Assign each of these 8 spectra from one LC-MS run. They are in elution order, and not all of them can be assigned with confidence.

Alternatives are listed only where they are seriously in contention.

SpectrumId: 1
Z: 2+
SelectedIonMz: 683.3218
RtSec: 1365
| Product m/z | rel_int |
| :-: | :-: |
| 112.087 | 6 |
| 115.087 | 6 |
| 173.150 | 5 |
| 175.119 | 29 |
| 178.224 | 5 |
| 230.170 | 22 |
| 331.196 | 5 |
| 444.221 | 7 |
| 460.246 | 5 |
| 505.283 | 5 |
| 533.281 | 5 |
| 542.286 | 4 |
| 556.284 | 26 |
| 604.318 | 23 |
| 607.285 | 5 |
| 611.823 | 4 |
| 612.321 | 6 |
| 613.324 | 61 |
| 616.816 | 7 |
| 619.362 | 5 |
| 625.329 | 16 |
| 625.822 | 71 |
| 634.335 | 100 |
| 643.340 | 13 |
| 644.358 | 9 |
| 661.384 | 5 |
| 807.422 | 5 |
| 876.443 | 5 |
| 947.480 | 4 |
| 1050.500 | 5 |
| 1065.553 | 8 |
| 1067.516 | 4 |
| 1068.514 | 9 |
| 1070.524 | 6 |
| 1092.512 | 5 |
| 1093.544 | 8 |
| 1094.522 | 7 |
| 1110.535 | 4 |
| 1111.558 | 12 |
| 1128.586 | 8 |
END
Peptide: [TMT6plex]-STSRYS[Phospho]AER
ID confidence: 99%
Labelled peaks:
ion	m/z
immonium R-NH3	112.09
y1	175.12
whole tag	230.17
b4^2	331.20
y4-H3PO4	444.22
b3	505.28
y5-H3PO4	607.29
prec-H3PO4^2	634.34
b4-NH3	644.36
b4	661.38
b5-NH3	807.42
b8-H3PO4	1093.54

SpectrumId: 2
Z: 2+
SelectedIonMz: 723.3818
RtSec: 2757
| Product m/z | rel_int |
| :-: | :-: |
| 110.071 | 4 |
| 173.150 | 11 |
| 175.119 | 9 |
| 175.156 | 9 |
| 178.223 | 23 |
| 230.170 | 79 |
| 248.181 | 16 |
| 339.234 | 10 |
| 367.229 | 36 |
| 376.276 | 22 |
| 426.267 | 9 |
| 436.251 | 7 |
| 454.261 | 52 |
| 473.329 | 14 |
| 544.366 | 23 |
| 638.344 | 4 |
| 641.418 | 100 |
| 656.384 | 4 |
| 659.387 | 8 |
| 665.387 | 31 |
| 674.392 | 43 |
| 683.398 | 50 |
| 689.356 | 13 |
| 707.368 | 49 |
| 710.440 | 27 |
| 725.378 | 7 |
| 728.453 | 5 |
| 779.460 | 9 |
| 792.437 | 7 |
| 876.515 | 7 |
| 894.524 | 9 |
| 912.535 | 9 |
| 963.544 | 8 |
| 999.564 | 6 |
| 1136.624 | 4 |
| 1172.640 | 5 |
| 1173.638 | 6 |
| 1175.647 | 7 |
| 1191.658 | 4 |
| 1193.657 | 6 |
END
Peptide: [TMT6plex]-HSPSS[Phospho]PPAK[TMT6plex]
ID confidence: 90%
Alternatives: [TMT6plex]-HSPS[Phospho]SPPAK[TMT6plex] (5%)
Localization is not certain.
Labelled peaks (first sequence):
ion	m/z
immonium H	110.07
whole tag	230.17
a1	339.23
b1	367.23
y1	376.28
a2	426.27
b2-H2O	436.25
b2	454.26
y3	544.37
b4	638.34
y4	641.42
prec-H3PO4^2	674.39
b5-H3PO4	707.37
y5-H3PO4	710.44
y7-H3PO4	894.52

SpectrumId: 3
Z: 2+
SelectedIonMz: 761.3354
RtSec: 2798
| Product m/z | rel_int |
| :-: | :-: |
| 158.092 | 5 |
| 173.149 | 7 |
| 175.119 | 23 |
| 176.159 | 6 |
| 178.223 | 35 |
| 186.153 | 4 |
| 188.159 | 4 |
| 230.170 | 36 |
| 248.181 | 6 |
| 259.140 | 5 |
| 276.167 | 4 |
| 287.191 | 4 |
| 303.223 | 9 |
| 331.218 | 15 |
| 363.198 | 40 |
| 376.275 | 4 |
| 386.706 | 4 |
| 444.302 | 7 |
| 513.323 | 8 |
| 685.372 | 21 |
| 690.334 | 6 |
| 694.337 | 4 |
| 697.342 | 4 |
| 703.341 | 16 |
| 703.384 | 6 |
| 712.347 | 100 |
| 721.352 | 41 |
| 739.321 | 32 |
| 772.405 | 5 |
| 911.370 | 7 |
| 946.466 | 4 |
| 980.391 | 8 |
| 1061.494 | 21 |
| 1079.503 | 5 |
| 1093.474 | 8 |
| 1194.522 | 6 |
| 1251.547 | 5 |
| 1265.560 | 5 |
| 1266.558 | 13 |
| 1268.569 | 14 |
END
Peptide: [TMT6plex]-TLS[Phospho]GDSSSDSTR
ID confidence: 99%
Labelled peaks:
ion	m/z
y1-NH3	158.09
y1	175.12
whole tag	230.17
y2-NH3	259.14
y2	276.17
a1	303.22
b1	331.22
y3	363.20
b2	444.30
b3-H3PO4	513.32
b5-H3PO4	685.37
prec-H3PO4^2	712.35
y7	739.32
b6-H3PO4	772.41
y9	911.37
b8-H3PO4	946.47
y10-H3PO4	980.39
b9-H3PO4	1061.49
y11-H3PO4	1093.47

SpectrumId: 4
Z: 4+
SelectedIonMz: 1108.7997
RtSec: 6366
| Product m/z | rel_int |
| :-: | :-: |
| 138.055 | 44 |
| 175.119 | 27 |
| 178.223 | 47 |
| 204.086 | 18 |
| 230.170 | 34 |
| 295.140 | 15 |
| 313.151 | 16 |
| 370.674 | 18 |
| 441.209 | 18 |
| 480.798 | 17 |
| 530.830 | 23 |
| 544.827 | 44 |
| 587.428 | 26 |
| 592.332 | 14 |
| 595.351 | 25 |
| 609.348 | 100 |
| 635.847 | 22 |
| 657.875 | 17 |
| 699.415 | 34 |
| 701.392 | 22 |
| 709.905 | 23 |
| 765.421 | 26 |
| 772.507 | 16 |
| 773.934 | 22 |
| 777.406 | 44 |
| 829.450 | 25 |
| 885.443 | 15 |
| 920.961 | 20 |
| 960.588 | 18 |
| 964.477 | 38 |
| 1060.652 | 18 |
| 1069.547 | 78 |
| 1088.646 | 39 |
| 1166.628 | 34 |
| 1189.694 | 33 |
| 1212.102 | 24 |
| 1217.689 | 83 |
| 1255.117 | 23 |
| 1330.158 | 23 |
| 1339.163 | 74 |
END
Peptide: [TMT6plex]-K[TMT6plex]ANSTQEPSQQPASSGAS[Phospho]PLSASEGPESPGSSRPSVAGLR
ID confidence: 70%
Alternatives: [TMT6plex]-K[TMT6plex]ANSTQEPSQQPASS[Phospho]GASPLSASEGPESPGSSRPSVAGLR (10%); [TMT6plex]-K[TMT6plex]ANSTQEPSQQPAS[Phospho]SGASPLSASEGPESPGSSRPSVAGLR (10%)
Localization is not certain.
Labelled peaks (first sequence):
ion	m/z
y1	175.12
whole tag	230.17
int(PSQ-H2O)	295.14
int(PSQ)	313.15
int(PSQQ)	441.21
b5^2	480.80
b6^2	544.83
b1	587.43
y12^2	592.33
b7^2	609.35
y13^2	635.85
b8^2	657.88
y7	699.42
b9^2	701.39
b10^2	765.42
b3	772.51
y16^2	777.41
b11^2	829.45
y18^2	885.44
y19^2	920.96
b5	960.59
y20^2	964.48
a6	1060.65
y22^2	1069.55
b6	1088.65
y12-NH3	1166.63
a7	1189.69
b7	1217.69
y27-H3PO4^2	1255.12
y29-H3PO4^2	1339.16

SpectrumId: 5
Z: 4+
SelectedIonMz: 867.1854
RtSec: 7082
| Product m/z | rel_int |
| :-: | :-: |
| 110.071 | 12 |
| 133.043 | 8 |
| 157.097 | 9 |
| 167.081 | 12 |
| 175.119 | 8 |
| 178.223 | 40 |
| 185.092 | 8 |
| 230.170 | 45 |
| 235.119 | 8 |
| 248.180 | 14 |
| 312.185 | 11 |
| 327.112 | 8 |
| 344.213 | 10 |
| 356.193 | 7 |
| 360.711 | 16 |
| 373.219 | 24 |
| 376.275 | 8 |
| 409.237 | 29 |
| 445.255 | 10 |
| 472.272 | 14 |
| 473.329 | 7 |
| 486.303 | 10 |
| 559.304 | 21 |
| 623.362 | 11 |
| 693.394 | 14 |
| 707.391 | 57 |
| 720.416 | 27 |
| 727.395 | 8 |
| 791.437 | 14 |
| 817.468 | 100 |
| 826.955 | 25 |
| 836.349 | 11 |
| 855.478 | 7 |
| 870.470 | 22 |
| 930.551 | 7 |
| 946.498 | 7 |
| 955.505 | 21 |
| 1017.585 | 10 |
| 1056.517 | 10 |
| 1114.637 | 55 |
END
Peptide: [TMT6plex]-NQSPAEAEK[TMT6plex]PAASTS[Phospho]PSC[Carbamidomethyl]PSLPPHLPTR
ID confidence: 75%
Alternatives: [TMT6plex]-NQSPAEAEK[TMT6plex]PAAST[Phospho]SPSC[Carbamidomethyl]PSLPPHLPTR (10%); [TMT6plex]-NQSPAEAEK[TMT6plex]PAASTSPS[Phospho]C[Carbamidomethyl]PSLPPHLPTR (10%)
Localization is not certain.
Labelled peaks (first sequence):
ion	m/z
immonium H	110.07
immonium C(cam)	133.04
int(SP-CO)	157.10
int(SP-H2O)	167.08
y1	175.12
int(SP)	185.09
whole tag	230.17
int(PH)	235.12
y5^2	312.19
b1	344.21
y3-NH3	356.19
y6^2	360.71
y3	373.22
y7^2	409.24
int(LPPH)	445.26
b2	472.27
y4	486.30
b3	559.30
y5	623.36
b9^2	707.39
y6	720.42
b5	727.40
b11^2	791.44
y7	817.47
b12^2	826.96
int(PAEAEK[TMT6plex])	855.48
b13^2	870.47
y8	930.55
b15-H3PO4^2	955.51
y9	1017.59
b8	1056.52
y10	1114.64

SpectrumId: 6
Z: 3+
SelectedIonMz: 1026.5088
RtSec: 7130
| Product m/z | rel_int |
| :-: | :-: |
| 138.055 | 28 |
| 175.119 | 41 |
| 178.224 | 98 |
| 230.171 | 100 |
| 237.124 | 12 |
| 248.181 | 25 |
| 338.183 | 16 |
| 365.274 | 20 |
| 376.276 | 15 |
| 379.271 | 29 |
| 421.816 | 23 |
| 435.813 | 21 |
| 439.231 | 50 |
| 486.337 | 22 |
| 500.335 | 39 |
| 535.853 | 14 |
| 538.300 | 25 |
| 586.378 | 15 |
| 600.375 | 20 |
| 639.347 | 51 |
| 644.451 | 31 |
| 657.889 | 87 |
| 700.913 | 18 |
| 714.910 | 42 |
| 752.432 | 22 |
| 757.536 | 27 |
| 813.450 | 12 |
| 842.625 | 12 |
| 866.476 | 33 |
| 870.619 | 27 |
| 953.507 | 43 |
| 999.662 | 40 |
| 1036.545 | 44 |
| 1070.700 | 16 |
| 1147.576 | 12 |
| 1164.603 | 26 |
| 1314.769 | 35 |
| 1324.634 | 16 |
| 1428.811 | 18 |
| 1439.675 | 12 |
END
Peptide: [TMT6plex]-GK[TMT6plex]LIEAEDNM[Oxidation]NC[Carbamidomethyl]QM[Oxidation]SNITVTYR
ID confidence: 99%
Labelled peaks:
ion	m/z
y1	175.12
whole tag	230.17
y2	338.18
b3^2	379.27
b4^2	435.81
y3	439.23
b5^2	500.34
b6^2	535.85
y4	538.30
b7^2	600.38
y5	639.35
b2	644.45
b8^2	657.89
b9^2	714.91
y6	752.43
b3	757.54
a4	842.63
y7	866.48
b4	870.62
y8	953.51
b5	999.66
y9-CH4SO	1036.55
b6	1070.70
y10-CH4SO	1164.60
b8	1314.77
y11-CH4SO	1324.63
b9	1428.81

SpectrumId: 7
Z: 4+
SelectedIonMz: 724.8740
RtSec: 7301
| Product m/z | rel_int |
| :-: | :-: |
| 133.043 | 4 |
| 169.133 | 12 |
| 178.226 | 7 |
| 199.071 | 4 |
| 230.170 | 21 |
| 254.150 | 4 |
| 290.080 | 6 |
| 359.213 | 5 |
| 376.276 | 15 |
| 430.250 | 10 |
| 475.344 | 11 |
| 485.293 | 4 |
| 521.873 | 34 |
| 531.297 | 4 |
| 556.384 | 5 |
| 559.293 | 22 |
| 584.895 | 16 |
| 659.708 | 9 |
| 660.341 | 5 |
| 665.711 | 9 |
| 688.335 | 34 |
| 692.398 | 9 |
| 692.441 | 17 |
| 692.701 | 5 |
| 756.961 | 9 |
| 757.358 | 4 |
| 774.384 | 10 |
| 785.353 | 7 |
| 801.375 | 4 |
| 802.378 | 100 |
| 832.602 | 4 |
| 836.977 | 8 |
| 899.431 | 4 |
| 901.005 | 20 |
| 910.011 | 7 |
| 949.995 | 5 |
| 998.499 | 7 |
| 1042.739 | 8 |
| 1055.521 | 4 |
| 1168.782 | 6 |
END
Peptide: [TMT6plex]-EAEENPVGAC[Carbamidomethyl]ESQGS[Phospho]PLK[TMT6plex]VK[TMT6plex]
ID confidence: 99%
Labelled peaks:
ion	m/z
immonium C(cam)	133.04
whole tag	230.17
int(PVG)	254.15
int(C[Carbamidomethyl]E)	290.08
b1	359.21
y1	376.28
b2	430.25
y2	475.34
y5^2	521.87
a3	531.30
y6-H3PO4^2	556.38
b3	559.29
y7-H3PO4^2	584.90
a4	660.34
b4	688.34
y9-H3PO4^2	692.44
y10-H3PO4^2	756.96
a5	774.38
b5-NH3	785.35
b5	802.38
y3	832.60
y11-H3PO4^2	836.98
b6	899.43
y13-H3PO4^2	901.01
y13^2	950.00
b7	998.50
y5	1042.74
b8	1055.52
y7-H3PO4	1168.78

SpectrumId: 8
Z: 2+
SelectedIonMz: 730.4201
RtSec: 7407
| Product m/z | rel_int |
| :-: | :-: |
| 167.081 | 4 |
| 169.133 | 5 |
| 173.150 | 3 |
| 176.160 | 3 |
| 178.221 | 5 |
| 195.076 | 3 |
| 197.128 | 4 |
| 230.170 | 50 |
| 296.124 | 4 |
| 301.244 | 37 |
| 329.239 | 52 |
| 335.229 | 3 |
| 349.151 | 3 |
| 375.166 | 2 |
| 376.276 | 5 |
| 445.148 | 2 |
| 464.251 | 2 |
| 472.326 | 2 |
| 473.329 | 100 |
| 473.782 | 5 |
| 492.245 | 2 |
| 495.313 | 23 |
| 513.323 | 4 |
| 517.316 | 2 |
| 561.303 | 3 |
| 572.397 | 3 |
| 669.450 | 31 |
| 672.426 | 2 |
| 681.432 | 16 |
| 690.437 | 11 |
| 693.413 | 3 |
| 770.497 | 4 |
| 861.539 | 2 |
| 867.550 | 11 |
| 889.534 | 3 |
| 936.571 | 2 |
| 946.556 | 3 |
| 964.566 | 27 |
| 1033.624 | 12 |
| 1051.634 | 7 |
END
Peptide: [TMT6plex]-VPS[Phospho]PTPVPK[TMT6plex]
ID confidence: 99%
Labelled peaks:
ion	m/z
int(PV-CO)	169.13
int(PV)	197.13
whole tag	230.17
a1	301.24
b1	329.24
y4^2	335.23
y1	376.28
y2	473.33
b3-H3PO4	495.31
y8-H3PO4^2	517.32
y3	572.40
y4	669.45
prec-H3PO4^2	681.43
b5-H3PO4	693.41
y5	770.50
y6	867.55
b7-H3PO4	889.53
y7-H3PO4	936.57
y8-H3PO4	1033.62

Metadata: Organism(s): Mus musculus. Phosphoproteomic comparison of IRE1 knockout mouse embryonic fibroblasts with knockout cells re-expressing HA-tagged IRE1, grown in 25 mM glucose medium. Biological replicates of both genotypes were TMT-labelled, pooled and analysed in a single multiplexed run after phosphopeptide enrichment. Lysis, trypsin digestion, TMT labelling, pooling, Fe-NTA phosphopeptide enrichment; nanoLC C18 180 min gradient on Orbitrap Fusion Lumos, DDA with HCD MS2 in Orbitrap. Conditions of this sample: strain: mouse embryonic fibroblasts; material: cells; medium: 25 mM glucose medium; extract: Fe-NTA phosphopeptide enrichment; mixed genotypes: IRE1 knockout and IRE1 knockout with IRE1-HA re-expression. The peptides result from digestion with trypsin. Note that the data were acquired on Orbitrap Fusion Lumos with HCD fragmentation.